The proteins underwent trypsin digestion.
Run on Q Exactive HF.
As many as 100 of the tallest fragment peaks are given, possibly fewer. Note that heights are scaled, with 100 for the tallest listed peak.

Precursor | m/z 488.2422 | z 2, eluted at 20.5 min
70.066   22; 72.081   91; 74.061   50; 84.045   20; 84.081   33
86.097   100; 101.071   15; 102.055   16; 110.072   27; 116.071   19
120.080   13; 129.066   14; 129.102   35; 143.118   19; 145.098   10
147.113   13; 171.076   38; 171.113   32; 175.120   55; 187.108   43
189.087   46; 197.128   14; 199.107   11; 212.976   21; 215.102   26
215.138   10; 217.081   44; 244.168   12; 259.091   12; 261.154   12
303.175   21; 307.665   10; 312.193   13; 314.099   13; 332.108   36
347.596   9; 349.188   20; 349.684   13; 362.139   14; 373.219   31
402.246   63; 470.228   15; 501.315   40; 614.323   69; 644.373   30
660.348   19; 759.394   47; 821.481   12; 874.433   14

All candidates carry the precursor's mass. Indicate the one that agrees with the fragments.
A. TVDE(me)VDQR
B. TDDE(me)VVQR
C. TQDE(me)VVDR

B, namely TDDE(me)VVQR.

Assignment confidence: high, 90%
Peak labels:
72.081  imm V
74.061  a1
84.045  imm Q-NH3
101.071  imm Q
175.120  y1
189.087  a2
217.081  b2
259.091  internal DE(me)
303.175  y2
314.099  b3-H2O
332.108  b3
402.246  y3
501.315  y4
644.373  y5
759.394  y6
874.433  y7